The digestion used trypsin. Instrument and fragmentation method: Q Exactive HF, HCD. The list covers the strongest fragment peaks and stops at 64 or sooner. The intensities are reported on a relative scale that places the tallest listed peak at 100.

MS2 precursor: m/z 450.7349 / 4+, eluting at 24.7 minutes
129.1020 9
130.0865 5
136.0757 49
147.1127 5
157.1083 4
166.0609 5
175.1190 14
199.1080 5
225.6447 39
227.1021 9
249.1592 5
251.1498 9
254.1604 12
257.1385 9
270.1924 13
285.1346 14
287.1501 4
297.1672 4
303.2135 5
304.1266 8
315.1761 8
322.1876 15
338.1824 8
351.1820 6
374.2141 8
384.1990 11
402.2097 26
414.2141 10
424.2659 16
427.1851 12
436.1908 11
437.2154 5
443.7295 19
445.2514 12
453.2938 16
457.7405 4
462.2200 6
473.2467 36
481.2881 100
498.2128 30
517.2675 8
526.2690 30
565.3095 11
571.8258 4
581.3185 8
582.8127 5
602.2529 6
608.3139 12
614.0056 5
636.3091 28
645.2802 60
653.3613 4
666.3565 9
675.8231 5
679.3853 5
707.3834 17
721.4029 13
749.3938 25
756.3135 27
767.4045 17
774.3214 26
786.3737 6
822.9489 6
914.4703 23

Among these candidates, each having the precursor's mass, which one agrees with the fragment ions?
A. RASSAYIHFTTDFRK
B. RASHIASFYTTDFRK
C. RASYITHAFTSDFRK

Answer: A

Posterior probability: 99%
What each peak is: 129.1020 y1-H2O | 130.0865 y1-NH3 | 136.0757 Imm-Y | 147.1127 y1 | 225.6447 y3(2+) | 297.1672 b3-H2O | 303.2135 y2 | 315.1761 b3 | 351.1820 y8(3+) | 374.2141 a4 | 402.2097 b4 | 414.2141 int. YIH | 443.7295 b8(2+) | 445.2514 a5 | 457.7405 y7(2+) | 473.2467 b5 | 517.2675 b9(2+) | 526.2690 y8(2+) | 565.3095 y4 | 582.8127 y9(2+) | 608.3139 a6 | 636.3091 b6 | 666.3565 y5 | 675.8231 b12(2+) | 721.4029 a7 | 749.3938 b7 | 767.4045 y6 | 914.4703 y7